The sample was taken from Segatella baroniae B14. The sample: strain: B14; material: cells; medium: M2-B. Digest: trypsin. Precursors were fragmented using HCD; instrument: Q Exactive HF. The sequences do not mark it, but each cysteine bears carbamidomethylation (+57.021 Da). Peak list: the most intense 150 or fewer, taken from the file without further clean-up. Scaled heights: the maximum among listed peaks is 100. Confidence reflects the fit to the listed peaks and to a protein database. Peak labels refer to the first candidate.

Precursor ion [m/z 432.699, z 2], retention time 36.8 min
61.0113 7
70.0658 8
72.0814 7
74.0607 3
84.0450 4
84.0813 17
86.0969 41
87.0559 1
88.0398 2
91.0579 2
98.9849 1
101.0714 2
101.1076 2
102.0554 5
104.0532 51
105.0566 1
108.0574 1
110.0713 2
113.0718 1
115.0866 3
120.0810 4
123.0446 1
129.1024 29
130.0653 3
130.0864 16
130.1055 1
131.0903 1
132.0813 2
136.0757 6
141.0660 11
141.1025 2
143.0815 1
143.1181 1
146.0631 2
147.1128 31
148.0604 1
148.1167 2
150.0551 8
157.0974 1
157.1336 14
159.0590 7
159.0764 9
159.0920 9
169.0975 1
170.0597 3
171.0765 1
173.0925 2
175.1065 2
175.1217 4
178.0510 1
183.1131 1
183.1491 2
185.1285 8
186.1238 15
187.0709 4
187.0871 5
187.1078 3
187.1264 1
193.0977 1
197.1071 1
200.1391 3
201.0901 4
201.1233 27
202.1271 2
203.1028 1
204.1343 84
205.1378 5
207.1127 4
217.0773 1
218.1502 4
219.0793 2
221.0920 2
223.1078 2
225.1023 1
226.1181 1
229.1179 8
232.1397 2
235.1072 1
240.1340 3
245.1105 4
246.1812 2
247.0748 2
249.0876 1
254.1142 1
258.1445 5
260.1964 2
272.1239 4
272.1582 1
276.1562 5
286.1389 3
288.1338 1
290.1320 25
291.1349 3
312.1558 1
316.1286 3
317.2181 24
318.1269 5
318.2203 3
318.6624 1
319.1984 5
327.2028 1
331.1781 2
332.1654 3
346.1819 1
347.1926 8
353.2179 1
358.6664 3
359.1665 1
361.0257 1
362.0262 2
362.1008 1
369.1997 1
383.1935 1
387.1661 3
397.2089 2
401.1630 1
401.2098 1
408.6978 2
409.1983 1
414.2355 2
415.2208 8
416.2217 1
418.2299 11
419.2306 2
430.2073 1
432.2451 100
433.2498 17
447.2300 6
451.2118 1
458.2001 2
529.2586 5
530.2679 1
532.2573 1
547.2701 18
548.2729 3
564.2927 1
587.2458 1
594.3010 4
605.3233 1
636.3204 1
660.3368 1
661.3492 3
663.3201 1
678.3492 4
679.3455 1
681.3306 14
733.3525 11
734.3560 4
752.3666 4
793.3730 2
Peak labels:
ion	m/z
imm. E-H2O	84.0450
imm. K-NH3	84.0813
imm. K	101.1076
imm. E	102.0554
imm. M	104.0532
imm. M iso1	105.0566
y1-H2O+	129.1024
y1-NH3+	130.0864
y1-H2O+ iso1	130.1055
y1-NH3+ iso1	131.0903
y1+	147.1128
y1+ iso1	148.1167
imm. W	159.0920
internal EAA-H2O	254.1142
y2-H2O+	258.1445
internal EAA	272.1239
y2+	276.1562
a2+	290.1320
a2+ iso1	291.1349
b2+	318.1269
y3+	347.1926
y6-NH3++	358.6664
y6-NH3++ iso1	359.1665
internal WEA	387.1661
y4+	418.2299
internal WEAA	458.2001
y5-H2O+	529.2586
y5+	547.2701
y5+ iso1	548.2729
y6+	733.3525
y6+ iso1	734.3560
Putative peptide: MWEAAEK
Conf.: near certain, 99%
Modifications: none
Chemical formula: C38H57N9O12S
Cleavages seen: 6 of 6
Measured neutral mass: 863.383 Da
Probable co-eluting peptide: LASFTNGR (2+), giving b2+ 185.1285, y2+ 232.1397, b3+ 272.1582, y3+ 346.1819, b4+ 419.2306, y4+ 447.2300, y5+ 594.3010, y6+ 681.3306, y7+ 752.3666